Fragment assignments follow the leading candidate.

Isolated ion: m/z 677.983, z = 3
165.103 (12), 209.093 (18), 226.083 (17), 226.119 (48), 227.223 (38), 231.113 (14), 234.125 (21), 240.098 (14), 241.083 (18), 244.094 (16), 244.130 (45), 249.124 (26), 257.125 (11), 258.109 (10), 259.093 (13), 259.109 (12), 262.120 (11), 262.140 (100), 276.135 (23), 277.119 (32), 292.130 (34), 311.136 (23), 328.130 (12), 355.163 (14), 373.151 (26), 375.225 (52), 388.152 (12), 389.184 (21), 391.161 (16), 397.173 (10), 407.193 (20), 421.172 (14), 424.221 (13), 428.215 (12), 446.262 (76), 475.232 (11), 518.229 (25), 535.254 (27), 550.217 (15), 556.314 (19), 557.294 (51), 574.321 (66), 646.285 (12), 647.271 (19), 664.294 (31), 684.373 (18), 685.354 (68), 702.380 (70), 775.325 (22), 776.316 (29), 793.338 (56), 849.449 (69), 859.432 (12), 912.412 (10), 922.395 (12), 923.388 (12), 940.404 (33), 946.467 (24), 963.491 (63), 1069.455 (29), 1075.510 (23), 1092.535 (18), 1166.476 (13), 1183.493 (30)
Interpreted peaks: 262.140 = y2, 375.225 = y3, 446.262 = y4, 574.321 = y5, 702.380 = y6, 849.449 = y7, 963.491 = y8, 1092.535 = y9, 244.130 = b2, 407.193 = b3, 535.254 = b4, 664.294 = b5, 793.338 = b6, 397.173 = b6++, 940.404 = b7, 1069.455 = b8, 1183.493 = b9, 556.314 = y5-H2O, 557.294 = y5-NH3, 684.373 = y6-H2O, 685.354 = y6-NH3, 946.467 = y8-NH3, 1075.510 = y9-NH3, 226.119 = b2-H2O, 389.184 = b3-H2O, 518.229 = b4-NH3, 646.285 = b5-H2O, 647.271 = b5-NH3, 775.325 = b6-H2O, 776.316 = b6-NH3, 922.395 = b7-H2O, 923.388 = b7-NH3, 1166.476 = b9-NH3, 912.412 = a7, 226.083 = internal EN-H2O, 234.125 = internal NF-CO, 240.098 = internal QE-H2O, 241.083 = internal EE-H2O, 244.094 = internal EN, 249.124 = internal EF-CO, 257.125 = internal QQ, 258.109 = internal QE, 259.093 = internal EE, 259.109 = internal EF-H2O, 262.120 = internal NF, 276.135 = internal FQ, 277.119 = internal EF, 292.130 = internal YQ, 373.151 = internal FEN-H2O, 391.161 = internal FEN, 421.172 = internal YQE, 428.215 = internal QALD, 475.232 = internal FQQA, 550.217 = internal YQEE
Putative peptide: DKYQEEFENFQQALDK
Probability: 0.99
Other candidates: none
Chemical formula: C90H130N22O32
Calculated monoisotopic mass: 2030.9222 Da
Cleavages seen: 13 of 15
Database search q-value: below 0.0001
Source protein: Protein ERGIC-53 precursor (lman1, A0AB13A3S9)
Precursor neutral mass: 2030.927 Da

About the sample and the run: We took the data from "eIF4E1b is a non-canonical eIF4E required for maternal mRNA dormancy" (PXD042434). Species: Danio rerio. Digestion of the proteins employed trypsin. Fragmentation: HCD.